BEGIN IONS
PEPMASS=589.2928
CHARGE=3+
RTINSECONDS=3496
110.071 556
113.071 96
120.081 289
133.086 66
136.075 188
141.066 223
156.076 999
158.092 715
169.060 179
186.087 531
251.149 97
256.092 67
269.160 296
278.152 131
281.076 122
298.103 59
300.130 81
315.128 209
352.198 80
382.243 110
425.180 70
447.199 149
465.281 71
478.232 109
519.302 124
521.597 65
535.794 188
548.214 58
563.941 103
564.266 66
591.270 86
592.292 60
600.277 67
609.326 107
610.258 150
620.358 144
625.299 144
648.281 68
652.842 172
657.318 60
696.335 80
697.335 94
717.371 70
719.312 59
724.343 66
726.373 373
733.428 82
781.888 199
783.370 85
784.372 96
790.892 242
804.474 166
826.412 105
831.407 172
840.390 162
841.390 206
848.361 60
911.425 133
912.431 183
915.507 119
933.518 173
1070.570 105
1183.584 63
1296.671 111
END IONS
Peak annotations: 156.076: y1; 158.092: a2; 110.071: immonium H; 186.087: b2; 726.373: y12²⁺; 269.160: y2; 120.081: immonium F; 790.892: y13²⁺; 315.128: b3; 781.888: y13-H2O²⁺; 535.794: y9²⁺; 169.060: b2-NH3; 933.518: y8; 652.842: y11²⁺; 804.474: y7; 620.358: y5; 519.302: y4; 915.507: y8-H2O; 382.243: y3; 609.326: y10²⁺; 826.412: y14²⁺; 1070.570: y9; 251.149: y2-H2O; 733.428: y6; 352.198: internal-LTH; 465.281: internal-LTHL; 717.371: y12-H2O²⁺; 298.103: b3-NH3
Possible peptides:
#1 NAEFSFHEALTHLLH (confidence 99%)
Share of listed intensity explained: 63% | Bonds covered: 14 of 14 | Source protein: Polyunsaturated fatty acid lipoxygenase ALOX15B (ALOX15B, O15296) | Location: 362-376 | Species: Homo sapiens
Another precursor seems to contribute: NANFYLQAGSAFAEMK/3 at m/z 587.95, with 278.152: y2; 300.130: b3; 447.199: b4; 478.232: y4; 610.258: b5; 625.299: y5; 696.335: y6; 783.370: y7; 840.390: y8; 911.425: y9

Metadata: Source species: Homo sapiens. Precursor fragmentation: HCD.